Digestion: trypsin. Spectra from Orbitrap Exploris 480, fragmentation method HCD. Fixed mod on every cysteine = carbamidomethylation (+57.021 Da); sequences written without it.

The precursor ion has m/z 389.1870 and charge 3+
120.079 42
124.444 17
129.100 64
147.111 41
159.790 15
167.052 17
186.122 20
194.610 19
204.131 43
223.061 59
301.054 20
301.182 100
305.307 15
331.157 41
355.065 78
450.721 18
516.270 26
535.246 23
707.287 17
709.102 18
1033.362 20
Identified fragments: 147.111 (y1); 204.131 (y2); 301.182 (y3); 194.610 (y4(2+)); 516.270 (y6); 331.157 (b3); 535.246 (b5); 707.287 (b7); 129.100 (y1-H2O); 186.122 (y2-H2O); 120.079 (immonium F)
Sequence: KSDFGDGASPGK, probability 99%
Monoisotopic mass: 1164.5411 Da; Mass error: -1.7 ppm; Intensity explained: 61%; Precursor neutral mass: 1164.539 Da; Order taken from the database: K1-D3, F4-G5